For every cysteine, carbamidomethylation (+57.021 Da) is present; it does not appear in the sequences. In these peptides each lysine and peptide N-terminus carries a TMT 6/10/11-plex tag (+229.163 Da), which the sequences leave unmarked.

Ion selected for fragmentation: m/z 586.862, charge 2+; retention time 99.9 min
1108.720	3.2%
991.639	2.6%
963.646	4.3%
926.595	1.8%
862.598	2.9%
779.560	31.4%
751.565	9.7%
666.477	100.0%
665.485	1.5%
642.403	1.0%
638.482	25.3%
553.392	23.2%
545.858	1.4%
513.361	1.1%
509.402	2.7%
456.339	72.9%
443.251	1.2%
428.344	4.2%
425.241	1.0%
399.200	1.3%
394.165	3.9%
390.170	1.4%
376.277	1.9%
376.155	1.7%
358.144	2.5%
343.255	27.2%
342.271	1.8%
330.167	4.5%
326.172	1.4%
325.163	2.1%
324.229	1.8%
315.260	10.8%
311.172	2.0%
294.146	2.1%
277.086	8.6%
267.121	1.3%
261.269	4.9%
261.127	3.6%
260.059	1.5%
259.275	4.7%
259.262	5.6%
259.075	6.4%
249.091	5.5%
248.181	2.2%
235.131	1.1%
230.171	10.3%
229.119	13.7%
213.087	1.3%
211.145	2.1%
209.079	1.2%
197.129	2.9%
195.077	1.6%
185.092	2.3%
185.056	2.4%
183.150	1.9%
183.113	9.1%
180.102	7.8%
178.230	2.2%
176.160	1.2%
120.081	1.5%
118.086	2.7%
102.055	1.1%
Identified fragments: b4 = 666.477 | b2 = 456.339 | b5 = 779.560 | b1 = 343.255 | a4 = 638.482 | b3 = 553.392 | y2-H2O = 229.119 | a1 = 315.260 | cleaved tag = 230.171 | a5 = 751.565 | int(M[Oxidation]E) = 277.086 | int(M[Oxidation]E-H2O) = 259.075 | int(M[Oxidation]E-CO) = 249.091 | y3-CH4SO = 330.167 | a2 = 428.344 | y3 = 394.165 | int(IM[Oxidation]) = 261.127 | b6-CH4SO = 862.598 | y1 = 118.086 | b7-CH4SO = 991.639 | int(LP) = 211.145 | int(LP-CO) = 183.150 | b6 = 926.595 | int(LPI) = 324.229 | y3-H2O = 376.155 | int(IM[Oxidation]E) = 390.170 | y4-CH4SO = 443.251 | Imm-E = 102.055
Best match: ILPIIM[Oxidation]EV (low) or IIPIIM[Oxidation]EV (low)
I/L variants: identical fragment masses.
Neutral mass: 1171.709 Da

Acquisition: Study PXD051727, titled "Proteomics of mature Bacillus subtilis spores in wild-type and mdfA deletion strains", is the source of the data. The specimen is from Bacillus subtilis PY79. Experimental condition: strain: PY79; material: mature spores; extract: high pH reversed-phase peptide fraction; fraction: 5. enzyme=trypsin. The experiment used Orbitrap Fusion as its mass spectrometer.